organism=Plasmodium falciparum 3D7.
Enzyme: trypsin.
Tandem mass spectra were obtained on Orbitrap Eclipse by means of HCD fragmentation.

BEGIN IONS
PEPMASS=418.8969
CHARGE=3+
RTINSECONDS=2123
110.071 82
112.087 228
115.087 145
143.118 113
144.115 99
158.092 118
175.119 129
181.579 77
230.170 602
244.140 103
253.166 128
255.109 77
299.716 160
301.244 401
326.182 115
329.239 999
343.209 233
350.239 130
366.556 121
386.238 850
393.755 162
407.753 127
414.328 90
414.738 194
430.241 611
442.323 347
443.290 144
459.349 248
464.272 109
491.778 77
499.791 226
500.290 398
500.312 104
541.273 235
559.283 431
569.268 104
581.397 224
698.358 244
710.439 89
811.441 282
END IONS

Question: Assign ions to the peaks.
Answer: [(175.119, "y1 +R"), (329.239, "b1 +[TMT6plex]-V"), (442.323, "b2 +I"), (299.716, "b3^2 +R"), (407.753, "b5^2 +ES"), (158.092, "y1-NH3"), (244.140, "y2-H3PO4"), (343.209, "y3-H3PO4"), (430.241, "y4-H3PO4"), (559.283, "y5-H3PO4"), (414.738, "y7-H3PO4^2"), (581.397, "b3-NH3"), (710.439, "b4-NH3"), (301.244, "a1"), (414.328, "a2"), (386.238, "p-H3PO4^3"), (112.087, "immonium R-NH3"), (230.170, "cleaved tag")]

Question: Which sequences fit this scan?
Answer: [TMT6plex]-VIRESVS[Phospho]R (prob. 0.99)

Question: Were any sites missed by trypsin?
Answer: Yes: after R3 (1 in all).

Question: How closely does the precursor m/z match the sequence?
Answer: m/z (calc) = 418.8971; error = -0.6 ppm.

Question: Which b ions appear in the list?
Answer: b1, b2, b3 and b5.